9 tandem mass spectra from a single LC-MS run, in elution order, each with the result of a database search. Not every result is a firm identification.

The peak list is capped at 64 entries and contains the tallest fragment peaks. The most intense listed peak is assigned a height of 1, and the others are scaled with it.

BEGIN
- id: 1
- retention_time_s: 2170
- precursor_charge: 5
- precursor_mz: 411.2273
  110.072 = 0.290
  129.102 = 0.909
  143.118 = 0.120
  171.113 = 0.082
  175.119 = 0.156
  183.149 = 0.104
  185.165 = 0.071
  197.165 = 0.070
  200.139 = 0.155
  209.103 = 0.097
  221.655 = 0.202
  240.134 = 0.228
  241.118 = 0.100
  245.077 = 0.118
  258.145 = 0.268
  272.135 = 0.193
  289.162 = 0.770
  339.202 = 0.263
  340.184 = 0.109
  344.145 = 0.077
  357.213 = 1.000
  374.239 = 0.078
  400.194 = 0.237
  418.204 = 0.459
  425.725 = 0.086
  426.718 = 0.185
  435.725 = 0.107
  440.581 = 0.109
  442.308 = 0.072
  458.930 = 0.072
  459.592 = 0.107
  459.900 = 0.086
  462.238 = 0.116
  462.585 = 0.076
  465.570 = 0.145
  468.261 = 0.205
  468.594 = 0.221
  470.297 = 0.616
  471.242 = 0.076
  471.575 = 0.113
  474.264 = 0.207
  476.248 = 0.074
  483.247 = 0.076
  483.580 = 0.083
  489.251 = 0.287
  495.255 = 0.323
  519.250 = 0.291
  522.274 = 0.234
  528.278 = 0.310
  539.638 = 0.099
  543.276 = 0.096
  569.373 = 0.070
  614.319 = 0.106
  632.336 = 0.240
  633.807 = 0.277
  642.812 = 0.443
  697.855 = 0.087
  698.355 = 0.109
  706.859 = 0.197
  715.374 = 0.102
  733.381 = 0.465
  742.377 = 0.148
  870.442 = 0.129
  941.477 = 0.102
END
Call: KEVIVAKDEVAHTLTENR
ID confidence: secure
Assignments:
  175.119 y(1)
  289.162 y(2)
  418.204 y(3)
  519.250 y(4)
  632.336 y(5)
  733.381 y(6)
  870.442 y(7)
  435.725 y(7)++
  941.477 y(8)
  471.242 y(8)++
  642.812 y(11)++
  706.859 y(12)++
  471.575 y(12)+++
  742.377 y(13)++
  495.255 y(13)+++
  528.278 y(14)+++
  258.145 b(2)
  357.213 b(3)
  470.297 b(4)
  440.581 b(12)+++
  474.264 b(13)+++
  272.135 y(2)-NH3
  400.194 y(3)-H2O
  614.319 y(5)-H2O
  715.374 y(6)-H2O
  426.718 y(7)-H2O++
  462.238 y(8)-H2O++
  633.807 y(11)-H2O++
  697.855 y(12)-H2O++
  240.134 b(2)-H2O
  241.118 b(2)-NH3
  339.202 b(3)-H2O
  340.184 b(3)-NH3
  143.118 internal VA-CO
  171.113 internal VA
  200.139 internal AK
  209.103 internal AH
  245.077 internal DE
  344.145 internal DEV
  110.072 H immonium
  698.355 y(12)-H2O++ 13C

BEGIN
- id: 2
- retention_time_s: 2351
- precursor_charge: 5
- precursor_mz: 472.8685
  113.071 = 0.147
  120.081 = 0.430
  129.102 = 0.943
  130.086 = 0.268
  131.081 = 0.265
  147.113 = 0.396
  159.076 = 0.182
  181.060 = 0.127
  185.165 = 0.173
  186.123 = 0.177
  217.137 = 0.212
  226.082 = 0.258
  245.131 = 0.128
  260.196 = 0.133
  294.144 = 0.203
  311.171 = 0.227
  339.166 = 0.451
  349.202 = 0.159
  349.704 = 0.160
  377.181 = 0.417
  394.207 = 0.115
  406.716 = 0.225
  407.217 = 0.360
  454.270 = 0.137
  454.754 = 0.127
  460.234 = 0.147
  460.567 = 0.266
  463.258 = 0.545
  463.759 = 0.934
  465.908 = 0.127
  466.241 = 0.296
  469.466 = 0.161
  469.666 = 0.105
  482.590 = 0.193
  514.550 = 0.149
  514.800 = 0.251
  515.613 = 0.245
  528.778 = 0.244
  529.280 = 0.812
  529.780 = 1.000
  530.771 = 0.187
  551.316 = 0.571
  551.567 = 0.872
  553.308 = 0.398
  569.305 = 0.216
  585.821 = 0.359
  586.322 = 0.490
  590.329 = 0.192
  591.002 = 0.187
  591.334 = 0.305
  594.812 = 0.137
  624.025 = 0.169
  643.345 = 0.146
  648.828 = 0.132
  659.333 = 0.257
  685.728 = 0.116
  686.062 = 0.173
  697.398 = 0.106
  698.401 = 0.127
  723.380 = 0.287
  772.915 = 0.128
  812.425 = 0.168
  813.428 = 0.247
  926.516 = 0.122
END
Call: GTFGKVILVKEKATGRYYAMK
ID confidence: secure
Assignments:
  147.113 y(1)
  594.812 y(10)++
  659.333 y(11)++
  723.380 y(12)++
  482.590 y(12)+++
  772.915 y(13)++
  515.613 y(13)+++
  553.308 y(14)+++
  591.002 y(15)+++
  624.025 y(16)+++
  685.728 y(18)+++
  159.076 b(2)
  590.329 b(6)
  129.102 y(1)-H2O
  130.086 y(1)-NH3
  131.081 a(2)
  469.466 parent-NH3^5
  120.081 F immonium
  469.666 parent-NH3^5 13C
  591.334 y(15)+++ 13C
  686.062 y(18)+++ 13C

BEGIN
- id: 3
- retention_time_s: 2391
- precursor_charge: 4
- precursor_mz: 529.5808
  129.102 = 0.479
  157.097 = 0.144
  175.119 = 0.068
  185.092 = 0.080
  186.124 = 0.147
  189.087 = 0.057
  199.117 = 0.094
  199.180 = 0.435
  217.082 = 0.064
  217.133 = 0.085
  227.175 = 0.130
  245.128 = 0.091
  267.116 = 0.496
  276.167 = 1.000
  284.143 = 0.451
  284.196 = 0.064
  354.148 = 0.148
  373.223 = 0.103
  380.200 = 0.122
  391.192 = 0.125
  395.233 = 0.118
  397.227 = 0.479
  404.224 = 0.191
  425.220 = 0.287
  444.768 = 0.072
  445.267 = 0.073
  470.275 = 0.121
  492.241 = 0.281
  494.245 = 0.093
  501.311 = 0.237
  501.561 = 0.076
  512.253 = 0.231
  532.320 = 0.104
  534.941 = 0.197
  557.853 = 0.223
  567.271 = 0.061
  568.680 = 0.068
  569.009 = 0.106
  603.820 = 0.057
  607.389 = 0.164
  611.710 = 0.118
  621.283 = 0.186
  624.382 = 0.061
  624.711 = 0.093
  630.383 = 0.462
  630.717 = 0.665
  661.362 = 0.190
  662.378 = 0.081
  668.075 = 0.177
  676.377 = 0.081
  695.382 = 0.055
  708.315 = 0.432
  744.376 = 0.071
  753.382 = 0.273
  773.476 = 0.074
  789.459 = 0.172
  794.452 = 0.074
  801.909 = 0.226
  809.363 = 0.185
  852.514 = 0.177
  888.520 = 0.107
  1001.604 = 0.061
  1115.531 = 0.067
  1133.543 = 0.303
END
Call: LLGKGTFGKVILVKEKATGR
ID confidence: secure
Assignments:
  175.119 y(1)
  404.224 y(4)
  532.320 y(5)
  661.362 y(6)
  789.459 y(7)
  395.233 y(7)++
  888.520 y(8)
  444.768 y(8)++
  607.389 y(11)++
  773.476 y(14)++
  852.514 y(16)++
  568.680 y(16)+++
  630.383 y(18)+++
  668.075 y(19)+++
  227.175 b(2)
  284.196 b(3)
  1001.604 b(10)
  501.311 b(10)++
  557.853 b(11)++
  199.180 a(2)
  445.267 y(8)++ 13C
  569.009 y(16)+++ 13C
  630.717 y(18)+++ 13C

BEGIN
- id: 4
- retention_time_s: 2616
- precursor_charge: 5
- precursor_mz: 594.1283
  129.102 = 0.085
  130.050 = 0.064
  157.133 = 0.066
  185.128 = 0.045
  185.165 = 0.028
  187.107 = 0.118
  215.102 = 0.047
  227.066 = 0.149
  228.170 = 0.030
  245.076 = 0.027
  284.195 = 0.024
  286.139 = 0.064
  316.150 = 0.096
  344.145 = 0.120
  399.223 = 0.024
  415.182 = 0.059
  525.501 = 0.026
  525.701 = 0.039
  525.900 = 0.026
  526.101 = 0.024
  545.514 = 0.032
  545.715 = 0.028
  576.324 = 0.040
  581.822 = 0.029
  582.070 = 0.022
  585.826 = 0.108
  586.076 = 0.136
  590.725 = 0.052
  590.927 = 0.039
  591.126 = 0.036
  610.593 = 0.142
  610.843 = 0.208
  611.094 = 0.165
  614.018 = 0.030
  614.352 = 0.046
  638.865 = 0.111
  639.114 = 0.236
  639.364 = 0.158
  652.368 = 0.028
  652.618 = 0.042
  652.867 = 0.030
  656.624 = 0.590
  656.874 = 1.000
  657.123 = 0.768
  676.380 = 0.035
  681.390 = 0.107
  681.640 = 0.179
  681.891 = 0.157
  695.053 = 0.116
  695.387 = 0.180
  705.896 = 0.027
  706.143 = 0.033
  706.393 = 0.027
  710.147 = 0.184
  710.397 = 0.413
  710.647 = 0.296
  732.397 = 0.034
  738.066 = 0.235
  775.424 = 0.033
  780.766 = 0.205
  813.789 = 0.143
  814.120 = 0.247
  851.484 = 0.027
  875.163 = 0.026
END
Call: [Acetyl]-SDVAIVKEGWLHKRGEYIKTWRPR
ID confidence: probable
Assignments:
  614.352 y(4)
  576.324 y(13)+++
  614.018 y(14)+++
  695.053 y(16)+++
  738.066 y(17)+++
  780.766 y(18)+++
  813.789 y(19)+++
  851.484 y(20)+++
  875.163 y(21)+++
  525.501 y(21)^5
  130.050 b(1)
  245.076 b(2)
  344.145 b(3)
  415.182 b(4)
  227.066 b(2)-H2O
  316.150 a(3)
  590.725 parent-NH3^5
  525.701 y(21)^5 13C
  525.900 y(21)^5 13C2
  526.101 y(21)^5 13C3
  590.927 parent-NH3^5 13C
  591.126 parent-NH3^5 13C2
  695.387 y(16)+++ 13C
  814.120 y(19)+++ 13C

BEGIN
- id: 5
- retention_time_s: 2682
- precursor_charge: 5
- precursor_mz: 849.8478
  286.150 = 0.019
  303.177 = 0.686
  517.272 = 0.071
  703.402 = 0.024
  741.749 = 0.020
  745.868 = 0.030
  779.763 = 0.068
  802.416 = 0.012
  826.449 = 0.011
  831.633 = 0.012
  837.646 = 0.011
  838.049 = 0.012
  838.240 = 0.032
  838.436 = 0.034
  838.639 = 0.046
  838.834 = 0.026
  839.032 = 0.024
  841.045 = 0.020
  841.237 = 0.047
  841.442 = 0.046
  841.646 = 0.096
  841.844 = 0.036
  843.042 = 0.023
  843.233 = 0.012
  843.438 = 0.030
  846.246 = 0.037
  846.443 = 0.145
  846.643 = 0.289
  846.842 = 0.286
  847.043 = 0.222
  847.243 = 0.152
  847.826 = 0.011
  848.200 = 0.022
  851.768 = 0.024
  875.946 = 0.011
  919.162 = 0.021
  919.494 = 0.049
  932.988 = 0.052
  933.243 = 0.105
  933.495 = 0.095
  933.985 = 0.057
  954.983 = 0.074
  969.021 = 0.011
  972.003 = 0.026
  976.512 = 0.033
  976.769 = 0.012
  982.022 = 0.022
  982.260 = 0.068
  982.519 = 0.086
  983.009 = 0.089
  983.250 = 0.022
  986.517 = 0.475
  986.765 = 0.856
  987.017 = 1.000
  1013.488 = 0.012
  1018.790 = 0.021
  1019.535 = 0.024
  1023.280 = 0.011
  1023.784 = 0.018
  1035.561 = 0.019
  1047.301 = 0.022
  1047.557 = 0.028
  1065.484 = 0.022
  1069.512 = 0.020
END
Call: RGEYIKTWRPRYFLLKNDGTFIGYKERPQDVDQR
ID confidence: uncertain
Assignments:
  303.177 y(2)
  517.272 y(4)
  745.868 y(12)++
  802.416 y(13)++
  875.946 y(14)++
  954.983 y(16)++
  1069.512 y(18)++
  703.402 b(16)+++
  779.763 b(18)+++
  919.162 b(22)+++
  286.150 y(2)-NH3
  982.022 b(15)-NH3++
  846.246 parent-H2O^5
  846.443 parent-NH3^5
  846.643 parent-NH3^5 13C
  846.842 parent-NH3^5 13C2
  847.043 parent-NH3^5 13C3
  919.494 b(22)+++ 13C

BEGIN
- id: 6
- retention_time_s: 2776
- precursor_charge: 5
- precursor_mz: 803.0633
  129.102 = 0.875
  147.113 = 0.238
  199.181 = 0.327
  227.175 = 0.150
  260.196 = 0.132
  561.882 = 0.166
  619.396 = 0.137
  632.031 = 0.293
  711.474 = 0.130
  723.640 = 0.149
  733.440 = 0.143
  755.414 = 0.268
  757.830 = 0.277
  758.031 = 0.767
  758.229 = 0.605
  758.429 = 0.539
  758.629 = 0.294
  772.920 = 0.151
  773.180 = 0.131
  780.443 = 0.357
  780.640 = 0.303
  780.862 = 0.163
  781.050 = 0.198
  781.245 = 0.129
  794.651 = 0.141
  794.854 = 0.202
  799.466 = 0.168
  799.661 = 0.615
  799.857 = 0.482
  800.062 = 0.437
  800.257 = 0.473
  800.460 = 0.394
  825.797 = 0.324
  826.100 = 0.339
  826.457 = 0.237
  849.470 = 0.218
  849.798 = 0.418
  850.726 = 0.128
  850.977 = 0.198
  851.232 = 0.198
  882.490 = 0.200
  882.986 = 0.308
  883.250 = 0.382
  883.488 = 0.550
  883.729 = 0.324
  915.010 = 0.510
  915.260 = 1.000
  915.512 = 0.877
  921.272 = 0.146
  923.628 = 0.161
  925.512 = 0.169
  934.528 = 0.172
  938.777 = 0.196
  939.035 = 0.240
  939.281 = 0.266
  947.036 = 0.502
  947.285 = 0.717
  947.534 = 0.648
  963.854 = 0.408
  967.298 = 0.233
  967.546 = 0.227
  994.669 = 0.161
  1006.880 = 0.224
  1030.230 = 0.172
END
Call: ILKKEVIVAKDEVAHTLTENRVLQNSRHPFLTALK
ID confidence: probable
Assignments:
  147.113 y(1)
  260.196 y(2)
  947.534 y(16)++
  632.031 y(16)+++
  825.797 y(21)+++
  849.470 y(22)+++
  882.490 y(23)+++
  925.512 y(24)+++
  963.854 y(25)+++
  1030.230 y(27)+++
  757.830 y(33)^5
  780.443 y(34)^5
  227.175 b(2)
  711.474 b(6)
  923.628 b(8)
  994.669 b(9)
  561.882 b(10)++
  619.396 b(11)++
  733.440 b(13)++
  129.102 y(1)-H2O
  939.035 y(16)-NH3++
  199.181 a(2)
  799.466 parent-H2O^5
  799.661 parent-NH3^5
  758.031 y(33)^5 13C
  758.229 y(33)^5 13C2
  758.429 y(33)^5 13C3
  780.640 y(34)^5 13C
  799.857 parent-NH3^5 13C
  800.062 parent-NH3^5 13C2
  800.257 parent-NH3^5 13C3
  849.798 y(22)+++ 13C

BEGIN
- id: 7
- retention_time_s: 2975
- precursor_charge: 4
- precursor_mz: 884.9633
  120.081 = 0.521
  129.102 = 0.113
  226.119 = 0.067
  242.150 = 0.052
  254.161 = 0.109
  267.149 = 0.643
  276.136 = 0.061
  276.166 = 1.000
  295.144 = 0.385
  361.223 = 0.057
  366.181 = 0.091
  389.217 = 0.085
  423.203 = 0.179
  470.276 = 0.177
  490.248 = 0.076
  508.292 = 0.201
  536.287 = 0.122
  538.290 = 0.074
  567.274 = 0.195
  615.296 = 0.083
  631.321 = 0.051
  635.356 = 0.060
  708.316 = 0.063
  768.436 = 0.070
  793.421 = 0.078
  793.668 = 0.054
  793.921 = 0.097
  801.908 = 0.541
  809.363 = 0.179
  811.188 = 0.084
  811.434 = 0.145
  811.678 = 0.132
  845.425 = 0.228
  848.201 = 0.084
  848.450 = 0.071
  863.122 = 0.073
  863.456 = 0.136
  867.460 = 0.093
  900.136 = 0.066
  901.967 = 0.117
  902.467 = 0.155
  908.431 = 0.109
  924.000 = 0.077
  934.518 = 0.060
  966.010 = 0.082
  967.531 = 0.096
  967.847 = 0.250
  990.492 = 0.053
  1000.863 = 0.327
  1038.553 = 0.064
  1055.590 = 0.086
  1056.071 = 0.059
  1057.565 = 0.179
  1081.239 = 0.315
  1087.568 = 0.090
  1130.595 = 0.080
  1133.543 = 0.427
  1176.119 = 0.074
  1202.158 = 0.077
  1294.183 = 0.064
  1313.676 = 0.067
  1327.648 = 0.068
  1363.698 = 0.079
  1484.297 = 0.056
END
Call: FFAGIVWQHVYEKKLSPPFKPQVTSETDTR isolated at M+1
ID confidence: probable
Assignments:
  276.166 y(2)
  708.316 y(6)
  809.363 y(7)
  908.431 y(8)
  1133.543 y(10)
  567.274 y(10)++
  631.321 y(11)++
  801.908 y(14)++
  845.425 y(15)++
  901.967 y(16)++
  966.010 y(17)++
  1176.119 y(20)++
  1294.183 y(22)++
  863.122 y(22)+++
  1000.863 y(25)+++
  1038.553 y(26)+++
  1057.565 y(27)+++
  793.421 y(27)++++
  1081.239 y(28)+++
  295.144 b(2)
  366.181 b(3)
  423.203 b(4)
  536.287 b(5)
  635.356 b(6)
  867.460 b(14)++
  924.000 b(15)++
  967.531 b(16)++
  1202.158 b(20)++
  1087.568 b(28)+++
  1056.071 b(18)-NH3++
  267.149 a(2)
  508.292 a(5)
  226.119 internal PQ
  242.150 internal AGI
  276.136 internal FAG
  389.217 internal FAGI
  470.276 internal PPFK
  120.081 F immonium
  793.668 y(27)++++ 13C
  793.921 y(27)++++ 13C2
  863.456 y(22)+++ 13C
  902.467 y(16)++ 13C

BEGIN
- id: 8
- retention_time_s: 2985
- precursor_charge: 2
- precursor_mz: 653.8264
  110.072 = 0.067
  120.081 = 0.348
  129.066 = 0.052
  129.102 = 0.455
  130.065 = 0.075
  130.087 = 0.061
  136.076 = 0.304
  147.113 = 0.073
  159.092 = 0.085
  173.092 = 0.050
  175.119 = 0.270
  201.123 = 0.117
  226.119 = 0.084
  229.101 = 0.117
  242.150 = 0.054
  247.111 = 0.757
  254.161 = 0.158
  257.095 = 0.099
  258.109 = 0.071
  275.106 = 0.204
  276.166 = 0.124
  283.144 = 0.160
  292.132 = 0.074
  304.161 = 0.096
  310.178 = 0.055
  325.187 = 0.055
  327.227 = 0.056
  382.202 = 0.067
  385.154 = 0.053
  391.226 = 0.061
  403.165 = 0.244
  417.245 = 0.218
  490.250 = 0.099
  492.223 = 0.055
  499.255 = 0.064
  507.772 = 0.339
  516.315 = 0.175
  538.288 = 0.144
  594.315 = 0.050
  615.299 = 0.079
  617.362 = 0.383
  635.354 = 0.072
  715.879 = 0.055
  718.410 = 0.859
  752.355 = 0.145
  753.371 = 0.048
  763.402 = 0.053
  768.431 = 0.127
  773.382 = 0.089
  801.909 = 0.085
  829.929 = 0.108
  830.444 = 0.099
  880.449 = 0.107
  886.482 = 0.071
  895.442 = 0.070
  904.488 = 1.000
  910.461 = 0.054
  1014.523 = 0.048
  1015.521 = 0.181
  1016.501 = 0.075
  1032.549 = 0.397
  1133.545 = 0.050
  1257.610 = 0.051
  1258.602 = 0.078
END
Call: C[Carbamidomethyl]LQ[Deamidated]WTTVIER
ID confidence: secure
Assignments:
  175.119 y(1)
  304.161 y(2)
  417.245 y(3)
  516.315 y(4)
  617.362 y(5)
  718.410 y(6)
  904.488 y(7)
  403.165 b(3)
  886.482 y(7)-H2O
  1015.521 y(8)-H2O
  1016.501 y(8)-NH3
  385.154 b(3)-H2O
  159.092 W immonium

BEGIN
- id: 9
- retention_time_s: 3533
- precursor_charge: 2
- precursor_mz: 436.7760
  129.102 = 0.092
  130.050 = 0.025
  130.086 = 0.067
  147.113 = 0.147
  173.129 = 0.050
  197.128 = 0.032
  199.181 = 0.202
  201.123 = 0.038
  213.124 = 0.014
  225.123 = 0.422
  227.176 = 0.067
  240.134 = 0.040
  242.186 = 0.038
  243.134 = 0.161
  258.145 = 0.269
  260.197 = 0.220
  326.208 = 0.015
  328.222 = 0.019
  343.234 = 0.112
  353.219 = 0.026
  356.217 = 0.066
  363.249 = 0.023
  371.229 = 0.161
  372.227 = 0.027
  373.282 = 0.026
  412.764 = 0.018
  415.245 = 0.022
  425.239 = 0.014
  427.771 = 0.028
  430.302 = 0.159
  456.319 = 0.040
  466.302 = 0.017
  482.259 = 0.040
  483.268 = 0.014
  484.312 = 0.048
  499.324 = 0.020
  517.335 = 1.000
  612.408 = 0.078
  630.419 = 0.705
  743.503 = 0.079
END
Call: [Acetyl]-SLLSGLLK
ID confidence: secure
Assignments:
  147.113 y(1)
  260.197 y(2)
  373.282 y(3)
  430.302 y(4)
  517.335 y(5)
  630.419 y(6)
  743.503 y(7)
  130.050 b(1)
  243.134 b(2)
  356.217 b(3)
  129.102 y(1)-H2O
  130.086 y(1)-NH3
  242.186 y(2)-H2O
  499.324 y(5)-H2O
  612.408 y(6)-H2O
  363.249 y(7)-H2O++
  225.123 b(2)-H2O
  425.239 b(4)-H2O
  482.259 b(5)-H2O
  328.222 a(3)
  427.771 parent-H2O++
  173.129 internal LS-CO
  199.181 internal LL-CO
  201.123 internal LS
  227.176 internal LL
  240.134 internal LSG-H2O
  258.145 internal LSG
  371.229 internal LLSG

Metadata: Organism of origin: Homo sapiens. Digestion of the proteins employed trypsin. MS/MS fragmentation: HCD.